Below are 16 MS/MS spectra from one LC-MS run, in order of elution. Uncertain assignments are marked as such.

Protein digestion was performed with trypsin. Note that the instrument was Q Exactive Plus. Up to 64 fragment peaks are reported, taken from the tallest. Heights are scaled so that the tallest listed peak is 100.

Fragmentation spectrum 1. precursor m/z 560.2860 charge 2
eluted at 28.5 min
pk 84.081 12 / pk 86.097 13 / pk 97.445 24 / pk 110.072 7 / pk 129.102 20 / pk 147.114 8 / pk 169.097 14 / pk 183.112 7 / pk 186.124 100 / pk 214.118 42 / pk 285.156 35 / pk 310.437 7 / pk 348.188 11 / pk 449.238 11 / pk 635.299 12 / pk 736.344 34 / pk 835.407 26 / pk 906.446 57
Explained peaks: y(1) 147.114 | y(4) 348.188 | y(5) 449.238 | y(7) 635.299 | y(8) 736.344 | y(9) 835.407 | y(10) 906.446 | b(2) 214.118 | b(3) 285.156 | y(1)-H2O 129.102 | a(2) 186.124 | imm. K-NH3 84.081
Peptide candidates:
- NVAVTGETGSGK - confident, 99%
Neutral mass: 1118.557 Da

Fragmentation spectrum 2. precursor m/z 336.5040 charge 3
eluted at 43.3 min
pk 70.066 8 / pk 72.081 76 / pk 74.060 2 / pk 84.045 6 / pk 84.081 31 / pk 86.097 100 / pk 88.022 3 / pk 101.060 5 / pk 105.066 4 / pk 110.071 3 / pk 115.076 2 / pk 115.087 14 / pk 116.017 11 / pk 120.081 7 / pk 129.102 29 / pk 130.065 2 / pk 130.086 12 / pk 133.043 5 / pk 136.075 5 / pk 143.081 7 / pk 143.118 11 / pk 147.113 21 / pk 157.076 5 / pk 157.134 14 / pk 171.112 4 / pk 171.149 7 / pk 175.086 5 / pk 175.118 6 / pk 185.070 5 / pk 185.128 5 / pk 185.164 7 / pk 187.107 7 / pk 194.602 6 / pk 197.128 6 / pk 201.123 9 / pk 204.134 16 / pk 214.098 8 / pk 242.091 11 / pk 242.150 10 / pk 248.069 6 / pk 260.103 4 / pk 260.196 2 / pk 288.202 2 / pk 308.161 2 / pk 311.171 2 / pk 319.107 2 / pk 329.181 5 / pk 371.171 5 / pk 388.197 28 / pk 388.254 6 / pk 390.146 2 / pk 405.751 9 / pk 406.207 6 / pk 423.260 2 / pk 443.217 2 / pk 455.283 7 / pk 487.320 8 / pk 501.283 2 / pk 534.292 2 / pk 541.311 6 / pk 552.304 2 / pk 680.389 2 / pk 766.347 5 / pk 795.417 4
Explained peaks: y(1) 147.113 | y(1)²⁺ 74.060 | y(2) 204.134 | y(3) 406.207 | y(6) 766.347 | b(2) 143.081 | b(3) 242.150 | b(4) 329.181 | y(1)-H2O 129.102 | y(1)-NH3 130.086 | y(2)-NH3 187.107 | y(3)-H2O 388.197 | y(4)-H2O 501.283 | b(4)-H2O 311.171 | a(2) 115.087 | internal AV-CO 143.118 | internal AV 171.112 | internal SC[+57.0215] 248.069 | internal W[+15.9949]G 260.103 | imm. V 72.081 | imm. K-NH3 84.081 | imm. L/I 86.097 | imm. C(cam) 133.043
Peptide candidates:
- AAVSC[+57.0215]LW[+15.9949]GK - probable, 90%
Neutral mass: 1006.490 Da

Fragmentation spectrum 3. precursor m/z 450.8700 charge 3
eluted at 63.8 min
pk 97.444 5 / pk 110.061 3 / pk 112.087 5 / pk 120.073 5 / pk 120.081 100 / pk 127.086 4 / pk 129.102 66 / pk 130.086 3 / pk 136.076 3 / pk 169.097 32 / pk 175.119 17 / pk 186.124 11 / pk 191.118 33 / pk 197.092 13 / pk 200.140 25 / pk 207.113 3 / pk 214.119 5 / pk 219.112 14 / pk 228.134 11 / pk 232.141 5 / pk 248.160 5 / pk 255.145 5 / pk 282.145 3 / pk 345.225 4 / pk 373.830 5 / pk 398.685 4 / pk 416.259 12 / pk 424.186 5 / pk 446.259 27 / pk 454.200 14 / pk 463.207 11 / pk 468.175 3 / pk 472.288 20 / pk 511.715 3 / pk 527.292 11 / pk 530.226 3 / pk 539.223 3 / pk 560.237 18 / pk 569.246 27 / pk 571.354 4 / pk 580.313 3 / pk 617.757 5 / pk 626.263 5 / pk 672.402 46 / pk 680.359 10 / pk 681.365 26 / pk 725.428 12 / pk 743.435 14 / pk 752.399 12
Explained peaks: y(1) 175.119 | y(2) 232.141 | y(3) 345.225 | y(4) 416.259 | y(8)²⁺ 398.685 | y(9)²⁺ 463.207 | y(11)²⁺ 569.246 | y(12)²⁺ 626.263 | b(2) 214.119 | y(9)-H2O²⁺ 454.200 | y(10)-H2O²⁺ 511.715 | y(11)-H2O²⁺ 560.237 | y(12)-NH3²⁺ 617.757 | b(2)-NH3 197.092 | a(2) 186.124 | imm. R-NH3 112.087
Peptide candidates:
- VNPDEVGGEALGR with a calcium ion in place of two protons (+37.947 Da) (unlocalised) - probable, 90%
Neutral mass: 1349.588 Da

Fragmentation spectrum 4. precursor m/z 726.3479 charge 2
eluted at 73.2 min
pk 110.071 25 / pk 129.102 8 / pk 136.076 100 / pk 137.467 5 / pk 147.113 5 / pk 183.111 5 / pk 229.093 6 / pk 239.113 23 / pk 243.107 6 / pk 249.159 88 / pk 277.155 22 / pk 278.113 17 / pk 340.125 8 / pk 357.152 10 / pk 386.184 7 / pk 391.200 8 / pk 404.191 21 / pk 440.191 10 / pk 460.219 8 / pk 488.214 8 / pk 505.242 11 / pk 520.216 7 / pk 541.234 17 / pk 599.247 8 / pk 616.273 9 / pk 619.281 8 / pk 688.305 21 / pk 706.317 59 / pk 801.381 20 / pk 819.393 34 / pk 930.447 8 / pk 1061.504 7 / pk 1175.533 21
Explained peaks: y(3) 404.191 | y(5) 619.281 | y(6) 706.317 | y(7) 819.393 | y(9) 1061.504 | y(10) 1175.533 | b(2) 277.155 | b(3) 391.200 | b(4) 505.242 | y(3)-H2O 386.184 | y(6)-H2O 688.305 | y(7)-H2O 801.381 | b(4)-NH3 488.214 | b(5)-NH3 616.273 | b(8)-NH3 930.447 | a(2) 249.159 | internal NN 229.093 | internal TH 239.113 | internal NQ 243.107 | internal YN 278.113 | internal NNQ 357.152 | internal SNTH 440.191 | internal YNNQ 520.216 | imm. H 110.071 | imm. Y 136.076
Peptide candidates:
- LYNNQISNTHTF - confident, 99%
Neutral mass: 1450.681 Da

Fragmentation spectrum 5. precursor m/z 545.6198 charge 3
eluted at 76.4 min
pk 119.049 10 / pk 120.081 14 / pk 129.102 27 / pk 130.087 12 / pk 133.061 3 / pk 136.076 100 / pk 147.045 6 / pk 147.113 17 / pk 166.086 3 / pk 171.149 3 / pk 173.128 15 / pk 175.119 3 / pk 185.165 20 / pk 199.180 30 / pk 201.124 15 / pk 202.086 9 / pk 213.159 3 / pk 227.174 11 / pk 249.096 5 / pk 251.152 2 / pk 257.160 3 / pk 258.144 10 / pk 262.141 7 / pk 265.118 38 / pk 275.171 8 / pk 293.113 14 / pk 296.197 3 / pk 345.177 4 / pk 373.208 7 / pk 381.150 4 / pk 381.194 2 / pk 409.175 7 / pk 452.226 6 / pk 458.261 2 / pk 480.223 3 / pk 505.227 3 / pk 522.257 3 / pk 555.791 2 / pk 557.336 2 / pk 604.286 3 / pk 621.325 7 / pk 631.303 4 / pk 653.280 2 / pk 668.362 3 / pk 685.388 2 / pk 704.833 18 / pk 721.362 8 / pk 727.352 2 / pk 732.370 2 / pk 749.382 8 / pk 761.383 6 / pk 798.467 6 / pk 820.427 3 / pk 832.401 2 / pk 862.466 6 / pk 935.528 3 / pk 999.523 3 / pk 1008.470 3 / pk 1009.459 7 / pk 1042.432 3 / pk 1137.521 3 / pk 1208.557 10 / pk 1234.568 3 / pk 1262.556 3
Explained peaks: y(1) 147.113 | y(3) 373.208 | y(6) 631.303 | y(9) 1009.459 | y(9)²⁺ 505.227 | y(10) 1137.521 | y(11) 1208.557 | y(13)²⁺ 704.833 | y(14)²⁺ 761.383 | b(2) 227.174 | y(1)-H2O 129.102 | y(1)-NH3 130.087 | y(2)-H2O 258.144 | b(3)-H2O 296.197 | a(2) 199.180
Peptide candidates:
- ILSLAQEQVGNSPEK + a sodium ion in place of a proton (+21.982 Da) (site open) - probable, 90%
Neutral mass: 1633.838 Da

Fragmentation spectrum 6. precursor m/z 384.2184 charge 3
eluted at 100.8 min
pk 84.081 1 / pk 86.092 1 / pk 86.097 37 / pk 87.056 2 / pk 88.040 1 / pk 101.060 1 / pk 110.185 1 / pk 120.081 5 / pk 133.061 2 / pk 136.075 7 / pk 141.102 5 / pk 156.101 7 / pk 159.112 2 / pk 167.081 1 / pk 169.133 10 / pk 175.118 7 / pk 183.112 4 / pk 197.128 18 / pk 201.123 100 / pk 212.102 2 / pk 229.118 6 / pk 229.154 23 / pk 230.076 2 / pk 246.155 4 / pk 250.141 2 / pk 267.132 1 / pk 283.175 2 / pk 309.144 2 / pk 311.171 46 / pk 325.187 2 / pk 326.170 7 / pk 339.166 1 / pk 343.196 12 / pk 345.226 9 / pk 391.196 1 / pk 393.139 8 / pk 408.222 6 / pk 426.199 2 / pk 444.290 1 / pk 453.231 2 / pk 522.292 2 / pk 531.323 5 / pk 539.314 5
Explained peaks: y(1) 175.118 | y(2) 246.155 | y(3) 345.226 | y(4) 444.290 | y(5) 531.323 | b(2) 230.076 | b(3) 393.139 | a(1) 87.056 | imm. L/I 86.097 | imm. D 88.040 | imm. Y 136.075
Peptide candidates:
- NDYIISVVAR isolated at M+1 - likely, 75%
Neutral mass: 1149.633 Da (M+1 peak)

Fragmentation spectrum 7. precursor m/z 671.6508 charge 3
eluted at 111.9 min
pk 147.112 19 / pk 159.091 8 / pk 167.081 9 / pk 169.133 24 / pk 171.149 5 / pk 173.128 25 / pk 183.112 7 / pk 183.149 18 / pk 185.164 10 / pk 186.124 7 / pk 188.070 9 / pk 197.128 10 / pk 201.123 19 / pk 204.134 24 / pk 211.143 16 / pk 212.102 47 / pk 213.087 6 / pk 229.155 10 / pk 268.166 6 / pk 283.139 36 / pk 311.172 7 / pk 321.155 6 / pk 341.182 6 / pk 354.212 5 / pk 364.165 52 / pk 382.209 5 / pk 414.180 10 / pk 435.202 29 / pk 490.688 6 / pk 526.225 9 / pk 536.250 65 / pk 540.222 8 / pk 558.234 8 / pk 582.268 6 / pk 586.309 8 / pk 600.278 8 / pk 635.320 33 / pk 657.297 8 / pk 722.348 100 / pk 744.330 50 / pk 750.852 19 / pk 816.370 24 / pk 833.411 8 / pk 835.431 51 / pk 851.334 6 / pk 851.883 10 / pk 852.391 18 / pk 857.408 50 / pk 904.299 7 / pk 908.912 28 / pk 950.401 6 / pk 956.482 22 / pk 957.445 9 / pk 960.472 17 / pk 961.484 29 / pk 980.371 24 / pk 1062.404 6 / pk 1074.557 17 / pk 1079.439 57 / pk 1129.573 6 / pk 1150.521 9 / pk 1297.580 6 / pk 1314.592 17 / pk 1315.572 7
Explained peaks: y(1) 147.112 | y(2) 204.134 | y(3) 364.165 | y(4) 435.202 | y(5) 536.250 | y(6) 635.320 | y(7) 722.348 | y(8) 835.431 | y(12) 1314.592 | y(14)²⁺ 750.852 | y(15)²⁺ 816.370 | y(16)²⁺ 851.883 | y(17)²⁺ 908.912 | y(18)²⁺ 957.445 | b(2) 197.128 | b(3) 311.172 | b(4) 382.209 | b(6) 600.278 | b(9) 950.401 | b(10) 1079.439 | y(2)-H2O 186.124 | y(12)-NH3 1297.580 | b(6)-H2O 582.268 | b(10)-NH3 1062.404 | a(2) 169.133 | a(4) 354.212 | internal LS-CO 173.128 | internal LS-H2O 183.112 | internal LS 201.123 | internal PN 212.102 | internal PNA 283.139 | internal PNAM 414.180 | y(16)²⁺+i 852.391
Peptide candidates:
- VPNAMSVNDEVLSVTAC[+57.0215]GK plus a sodium ion in place of a proton (+21.982 Da), site not determined - probable, 90%
Neutral mass: 2011.931 Da

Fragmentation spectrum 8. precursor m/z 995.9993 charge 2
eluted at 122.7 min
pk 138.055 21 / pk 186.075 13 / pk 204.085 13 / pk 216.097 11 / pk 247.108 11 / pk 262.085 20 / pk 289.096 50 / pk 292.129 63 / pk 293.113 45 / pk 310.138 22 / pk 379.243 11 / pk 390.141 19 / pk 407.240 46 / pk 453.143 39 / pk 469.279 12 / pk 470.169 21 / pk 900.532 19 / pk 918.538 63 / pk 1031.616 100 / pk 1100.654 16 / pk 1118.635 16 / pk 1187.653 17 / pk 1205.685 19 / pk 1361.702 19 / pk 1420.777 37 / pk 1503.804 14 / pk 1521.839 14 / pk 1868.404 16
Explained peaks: y(2) 310.138 | y(3) 470.169 | b(4) 407.240 | b(9) 918.538 | b(10) 1031.616 | b(12) 1205.685 | b(14) 1420.777 | y(2)-H2O 292.129 | y(2)-NH3 293.113 | y(3)-NH3 453.143 | b(9)-H2O 900.532 | b(11)-H2O 1100.654 | b(15)-H2O 1503.804 | a(4) 379.243 | internal SQ 216.097 | internal TC[+57.0215] 262.085 | internal C[+57.0215]Q 289.096 | internal QTC[+57.0215] 390.141
Peptide candidates:
- GLVHPLSTLISSSQTC[+57.0215]QY - probable, 90%
Neutral mass: 1989.984 Da

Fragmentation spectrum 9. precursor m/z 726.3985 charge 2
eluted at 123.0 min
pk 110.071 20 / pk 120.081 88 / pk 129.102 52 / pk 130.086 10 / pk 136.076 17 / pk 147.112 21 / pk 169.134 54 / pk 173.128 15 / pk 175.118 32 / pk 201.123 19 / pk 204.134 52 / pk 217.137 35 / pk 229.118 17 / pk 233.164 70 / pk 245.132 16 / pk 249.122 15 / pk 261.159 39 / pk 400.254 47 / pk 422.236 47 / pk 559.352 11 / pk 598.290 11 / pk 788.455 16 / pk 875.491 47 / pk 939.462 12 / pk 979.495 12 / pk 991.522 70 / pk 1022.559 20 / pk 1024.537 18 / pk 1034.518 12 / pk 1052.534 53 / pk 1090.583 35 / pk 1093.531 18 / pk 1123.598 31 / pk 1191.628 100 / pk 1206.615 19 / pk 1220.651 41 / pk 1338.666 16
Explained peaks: y(1) 147.112 | y(2) 204.134 | y(4) 400.254 | y(9) 991.522 | y(10) 1090.583 | y(11) 1191.628 | b(2) 261.159 | b(5) 598.290 | b(8) 939.462 | b(9) 1052.534 | y(1)-H2O 129.102 | y(1)-NH3 130.086 | b(9)-H2O 1034.518 | a(2) 233.164 | a(9) 1024.537 | internal TV-CO 173.128 | internal TV 201.123 | internal FT 249.122 | imm. F 120.081
Peptide candidates:
- IFTVDNNLLPVGK and a sodium ion in place of a proton (+21.982 Da), position not fixed by the fragments - probable, 90%
Neutral mass: 1450.782 Da

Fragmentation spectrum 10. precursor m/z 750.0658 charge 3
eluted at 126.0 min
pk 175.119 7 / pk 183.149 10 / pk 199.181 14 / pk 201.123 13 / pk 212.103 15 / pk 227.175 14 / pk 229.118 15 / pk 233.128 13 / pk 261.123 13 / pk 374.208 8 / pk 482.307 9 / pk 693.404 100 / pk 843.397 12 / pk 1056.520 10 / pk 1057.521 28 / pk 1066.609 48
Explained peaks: y(1) 175.119 | y(4) 482.307 | y(6) 693.404 | y(9) 1066.609 | b(2) 227.175 | a(2) 199.181 | internal PN 212.103 | internal PY-CO 233.128 | internal PY 261.123 | internal PYL 374.208
Peptide candidates:
- LINDPNLNEGTPYLPNPIPR isolated at M+1 - probable, 90%
From protein: Serine/threonine-protein phosphatase PGAM5, mitochondrial (PBANKA_0715500, A0A509AI93)
Neutral mass: 2247.176 Da (M+1 peak)

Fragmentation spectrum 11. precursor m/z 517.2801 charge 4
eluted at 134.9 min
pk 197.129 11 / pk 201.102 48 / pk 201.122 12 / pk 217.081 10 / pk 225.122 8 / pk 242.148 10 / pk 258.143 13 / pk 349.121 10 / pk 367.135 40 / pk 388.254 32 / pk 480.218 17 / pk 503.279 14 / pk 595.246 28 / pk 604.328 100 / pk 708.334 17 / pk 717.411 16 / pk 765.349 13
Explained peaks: y(3) 388.254 | y(4) 503.279 | y(5) 604.328 | y(6) 717.411 | b(3) 367.135 | b(4) 480.218 | b(5) 595.246 | b(6) 708.334 | b(7) 765.349 | y(2)-NH3 258.143 | b(3)-H2O 349.121 | internal TD 217.081 | internal LQ 242.148
Peptide candidates:
- DNHIDIGKELNVLTDLQK isolated at M+1 - confident, 99%
From protein: Gamete egress and sporozoite traversal protein (PBANKA_1312700, A0A509APL4)
Neutral mass: 2065.091 Da (M+1 peak)

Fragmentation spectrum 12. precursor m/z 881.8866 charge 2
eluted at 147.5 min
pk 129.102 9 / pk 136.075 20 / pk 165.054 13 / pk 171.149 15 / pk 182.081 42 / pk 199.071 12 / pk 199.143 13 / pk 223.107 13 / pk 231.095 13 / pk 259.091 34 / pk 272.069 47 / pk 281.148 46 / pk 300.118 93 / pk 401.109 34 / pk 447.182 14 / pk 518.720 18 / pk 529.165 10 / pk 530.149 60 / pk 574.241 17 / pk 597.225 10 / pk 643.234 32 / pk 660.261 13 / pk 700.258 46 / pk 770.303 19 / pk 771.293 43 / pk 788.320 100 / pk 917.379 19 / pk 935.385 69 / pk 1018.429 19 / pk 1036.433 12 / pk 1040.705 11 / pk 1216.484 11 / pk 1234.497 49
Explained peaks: y(1) 182.081 | y(2) 281.148 | b(5) 660.261 | b(7) 788.320 | b(8) 935.385 | b(9) 1036.433 | b(2)-NH3 272.069 | b(3)-NH3 401.109 | b(4)-H2O 529.165 | b(4)-NH3 530.149 | b(5)-NH3 643.234 | b(6)-NH3 700.258 | b(7)-H2O 770.303 | b(7)-NH3 771.293 | b(8)-H2O 917.379 | b(9)-H2O 1018.429 | b(11)-H2O 1234.497 | internal VV-CO 171.149 | internal VV 199.143 | internal TE 231.095 | internal EE 259.091 | imm. Y 136.075
Peptide candidates:
- QC[+57.0215]EELGAFTESMVVY - probable, 90%
Neutral mass: 1761.759 Da

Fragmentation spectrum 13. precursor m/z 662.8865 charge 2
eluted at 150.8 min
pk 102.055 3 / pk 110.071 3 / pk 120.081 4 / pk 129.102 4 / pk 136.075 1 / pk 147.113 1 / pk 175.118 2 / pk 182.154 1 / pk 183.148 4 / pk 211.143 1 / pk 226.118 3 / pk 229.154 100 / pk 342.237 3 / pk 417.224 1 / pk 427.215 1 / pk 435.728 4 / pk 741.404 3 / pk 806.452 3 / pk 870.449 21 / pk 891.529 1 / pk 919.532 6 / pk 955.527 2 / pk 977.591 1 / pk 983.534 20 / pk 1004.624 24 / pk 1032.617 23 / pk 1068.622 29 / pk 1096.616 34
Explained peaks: y(2) 229.154 | y(3) 342.237 | b(3) 417.224 | b(6) 741.404 | b(7) 870.449 | b(7)²⁺ 435.728 | b(8) 983.534 | b(9) 1096.616 | y(2)-H2O 211.143 | b(7)-CH4SO 806.452 | b(7)-NH3²⁺ 427.215 | b(8)-CH4SO 919.532 | b(9)-CH4SO 1032.617 | a(9) 1068.622 | imm. E 102.055
Peptide candidates:
- M[+15.9949]LRPLNELLPL - confident, 99%
Neutral mass: 1323.758 Da

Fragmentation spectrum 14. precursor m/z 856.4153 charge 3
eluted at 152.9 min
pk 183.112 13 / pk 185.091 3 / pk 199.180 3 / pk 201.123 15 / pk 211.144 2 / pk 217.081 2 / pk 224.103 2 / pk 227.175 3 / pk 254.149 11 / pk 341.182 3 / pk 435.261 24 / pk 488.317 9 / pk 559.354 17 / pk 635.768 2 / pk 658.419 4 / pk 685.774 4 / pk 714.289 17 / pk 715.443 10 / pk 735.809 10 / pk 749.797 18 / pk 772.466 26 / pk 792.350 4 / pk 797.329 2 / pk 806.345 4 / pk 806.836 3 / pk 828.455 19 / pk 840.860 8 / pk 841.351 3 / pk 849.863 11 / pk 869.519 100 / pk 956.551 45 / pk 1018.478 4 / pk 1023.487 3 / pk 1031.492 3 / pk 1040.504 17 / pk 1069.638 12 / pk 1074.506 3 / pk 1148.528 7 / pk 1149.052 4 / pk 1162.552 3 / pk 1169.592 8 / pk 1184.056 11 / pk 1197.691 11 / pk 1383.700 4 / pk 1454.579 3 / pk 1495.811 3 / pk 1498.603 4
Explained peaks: y(4) 488.317 | y(5) 559.354 | y(6) 658.419 | y(7) 715.443 | y(8) 772.466 | y(9) 869.519 | y(9)²⁺ 435.261 | y(10) 956.551 | y(11) 1069.638 | y(13) 1197.691 | y(21)²⁺ 1040.504 | y(23)²⁺ 1148.528 | y(24)²⁺ 1184.056 | b(2) 201.123 | b(15) 1498.603 | y(21)-H2O²⁺ 1031.492 | b(2)-H2O 183.112 | b(3)-H2O 254.149 | b(4)-H2O 341.182 | internal SP 185.091 | internal LL-CO 199.180 | internal PL 211.144 | internal SE 217.081 | internal LL 227.175
Peptide candidates:
- VTASEPLETMGSEGALSPGGVASLLR, carrying a calcium ion in place of two protons (+37.947 Da) at an undetermined site - possible, 40%
Neutral mass: 2566.224 Da

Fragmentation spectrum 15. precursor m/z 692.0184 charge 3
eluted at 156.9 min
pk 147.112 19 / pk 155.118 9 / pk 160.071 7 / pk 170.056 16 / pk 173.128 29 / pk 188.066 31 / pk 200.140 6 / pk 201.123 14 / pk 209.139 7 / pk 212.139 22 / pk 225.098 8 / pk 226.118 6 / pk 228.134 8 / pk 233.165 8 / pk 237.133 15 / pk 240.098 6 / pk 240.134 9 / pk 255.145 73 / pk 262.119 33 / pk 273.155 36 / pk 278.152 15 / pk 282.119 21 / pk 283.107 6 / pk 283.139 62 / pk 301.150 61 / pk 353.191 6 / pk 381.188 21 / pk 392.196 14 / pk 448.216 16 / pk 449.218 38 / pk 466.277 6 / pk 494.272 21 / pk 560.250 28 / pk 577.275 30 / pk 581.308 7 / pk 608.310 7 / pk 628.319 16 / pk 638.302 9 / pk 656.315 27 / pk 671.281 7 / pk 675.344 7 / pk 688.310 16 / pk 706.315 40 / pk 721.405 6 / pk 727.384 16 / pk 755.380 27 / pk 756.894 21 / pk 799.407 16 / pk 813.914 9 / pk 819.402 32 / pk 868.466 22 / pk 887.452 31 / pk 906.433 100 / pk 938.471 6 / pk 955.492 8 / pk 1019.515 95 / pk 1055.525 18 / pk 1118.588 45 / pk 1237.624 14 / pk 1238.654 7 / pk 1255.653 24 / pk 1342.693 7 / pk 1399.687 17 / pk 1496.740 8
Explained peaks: y(1) 147.112 | y(2) 278.152 | y(3) 392.196 | y(4) 449.218 | y(5) 577.275 | y(6) 706.315 | y(8) 906.433 | y(9) 1019.515 | y(10) 1118.588 | y(13) 1399.687 | y(14)²⁺ 756.894 | y(15)²⁺ 813.914 | y(16)²⁺ 887.452 | b(2) 188.066 | b(3) 301.150 | b(4) 448.216 | b(6) 675.344 | b(8) 819.402 | b(10) 1055.525 | b(12) 1255.653 | b(12)²⁺ 628.319 | y(5)-NH3 560.250 | y(6)-H2O 688.310 | b(2)-H2O 170.056 | b(3)-H2O 283.139 | b(12)-H2O 1237.624 | a(2) 160.071 | a(3) 273.155 | internal SI-CO 173.128 | internal NL-CO 200.140 | internal SI 201.123 | internal HV-CO 209.139 | internal SH 225.098 | internal NL 228.134 | internal HV 237.133 | internal FN 262.119 | internal GSH 282.119 | internal GSHV 381.188
Peptide candidates:
- [+43.0058]-GSIFNLGSHVLSLEQGNMK - probable, 90%
Neutral mass: 2073.033 Da

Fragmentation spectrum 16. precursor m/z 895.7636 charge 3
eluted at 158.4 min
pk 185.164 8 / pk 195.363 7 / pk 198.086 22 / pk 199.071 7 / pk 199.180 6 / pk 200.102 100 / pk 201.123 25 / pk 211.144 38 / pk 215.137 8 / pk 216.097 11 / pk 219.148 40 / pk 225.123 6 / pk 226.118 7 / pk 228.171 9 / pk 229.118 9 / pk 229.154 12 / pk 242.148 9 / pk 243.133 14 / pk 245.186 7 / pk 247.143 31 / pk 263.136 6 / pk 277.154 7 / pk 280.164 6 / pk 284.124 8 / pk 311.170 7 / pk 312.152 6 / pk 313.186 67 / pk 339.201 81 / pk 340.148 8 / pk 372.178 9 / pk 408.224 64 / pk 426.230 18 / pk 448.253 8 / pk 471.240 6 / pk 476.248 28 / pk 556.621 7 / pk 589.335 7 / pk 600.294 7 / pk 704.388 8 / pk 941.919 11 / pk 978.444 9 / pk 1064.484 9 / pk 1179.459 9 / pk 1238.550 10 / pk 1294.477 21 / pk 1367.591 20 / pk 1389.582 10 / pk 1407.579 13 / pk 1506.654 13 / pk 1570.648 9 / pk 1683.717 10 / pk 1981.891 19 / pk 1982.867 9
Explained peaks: y(6) 704.388 | b(2) 200.102 | b(3) 313.186 | b(4) 476.248 | b(5) 589.335 | b(10) 1238.550 | b(11) 1367.591 | b(16)²⁺ 941.919 | b(17) 1981.891 | a(4) 448.253 | internal DVP 312.152 | internal PIQ 339.201 | internal PIQS 426.230
Peptide candidates:
- AQLYIDC[+57.0215]DKMESAELDVPIQSIF - probable, 90%
Neutral mass: 2684.269 Da